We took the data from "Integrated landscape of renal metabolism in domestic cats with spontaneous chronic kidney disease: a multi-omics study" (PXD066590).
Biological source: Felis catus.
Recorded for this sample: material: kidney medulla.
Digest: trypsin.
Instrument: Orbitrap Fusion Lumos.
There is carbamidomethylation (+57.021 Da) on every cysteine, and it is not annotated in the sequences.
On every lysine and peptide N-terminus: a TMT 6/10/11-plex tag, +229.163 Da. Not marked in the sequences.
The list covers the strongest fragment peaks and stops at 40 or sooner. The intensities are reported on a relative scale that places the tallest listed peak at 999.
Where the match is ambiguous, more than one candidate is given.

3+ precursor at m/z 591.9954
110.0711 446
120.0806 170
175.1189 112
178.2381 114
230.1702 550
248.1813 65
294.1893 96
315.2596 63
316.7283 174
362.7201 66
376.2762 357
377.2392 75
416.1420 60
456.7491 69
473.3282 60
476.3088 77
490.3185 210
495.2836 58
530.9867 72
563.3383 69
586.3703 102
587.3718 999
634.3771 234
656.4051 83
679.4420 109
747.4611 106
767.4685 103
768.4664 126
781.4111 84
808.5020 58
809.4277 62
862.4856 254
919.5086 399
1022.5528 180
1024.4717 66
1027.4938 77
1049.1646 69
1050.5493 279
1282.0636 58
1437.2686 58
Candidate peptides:
1) FVSAIDGMHPNK	very strong
PTMs: only the fixed ones; Formula: C74[13C]8H130N18[15N]2O21S; Matched intensity: 72%; Cleavages seen: 11 of 11; Protein: Scavenger receptor class B member 2 (SCARB2, A0ABI7YPN9); Precursor neutral mass: 1772.964 Da; Order not fixed by the main ion series: none
What each peak is:
ion	m/z
y(1)	376.2762
y(2)	490.3185
y(3)	587.3718
y(3)(2+)	294.1893
y(4)(2+)	362.7201
y(6)(2+)	456.7491
b(1)	377.2392
b(2)	476.3088
b(3)	563.3383
b(4)	634.3771
b(5)	747.4611
b(6)	862.4856
b(7)	919.5086
b(8)	1050.5493
a(8)	1022.5528
immonium H	110.0711
immonium F	120.0806
tag ion	230.1702